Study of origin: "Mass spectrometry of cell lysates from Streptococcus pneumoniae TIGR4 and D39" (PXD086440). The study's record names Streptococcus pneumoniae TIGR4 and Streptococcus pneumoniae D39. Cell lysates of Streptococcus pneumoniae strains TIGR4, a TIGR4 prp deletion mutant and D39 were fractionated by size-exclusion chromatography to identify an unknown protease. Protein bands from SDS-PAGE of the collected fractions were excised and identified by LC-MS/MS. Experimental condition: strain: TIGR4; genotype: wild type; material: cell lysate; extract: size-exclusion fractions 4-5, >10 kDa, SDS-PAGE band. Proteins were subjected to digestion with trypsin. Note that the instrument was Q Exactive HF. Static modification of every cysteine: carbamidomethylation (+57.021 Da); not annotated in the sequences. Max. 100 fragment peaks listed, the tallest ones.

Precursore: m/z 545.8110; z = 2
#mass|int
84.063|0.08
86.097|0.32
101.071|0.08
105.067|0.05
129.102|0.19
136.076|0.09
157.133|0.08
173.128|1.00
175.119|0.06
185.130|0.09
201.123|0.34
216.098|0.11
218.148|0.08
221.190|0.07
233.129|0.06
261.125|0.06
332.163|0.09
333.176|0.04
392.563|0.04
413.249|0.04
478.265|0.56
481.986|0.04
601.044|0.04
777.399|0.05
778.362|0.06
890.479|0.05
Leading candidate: TVLALDPYAK
Reliability: 0.90
PTMs: none; Precursor mass error: +0.4 ppm; Backbone bonds with an ion: 4 of 9; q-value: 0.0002; Observed mass: 1089.607 Da; Order not fixed by the main ion series: T1-V2, A4-D6, P7-Y8, A9-K10
Labelled peaks:
| m/z | ion |
|---|---|
| 86.097 | Imm-L/I |
| 129.102 | y1-H2O |
| 136.076 | Imm-Y |
| 157.133 | int(LA-CO) |
| 173.128 | a2 |
| 185.130 | int(LA) |
| 201.123 | b2 |
| 218.148 | y2 |
| 233.129 | int(PY-CO) |
| 261.125 | int(PY) |
| 332.163 | int(PYA) |
| 478.265 | y4 |
| 777.399 | y7 |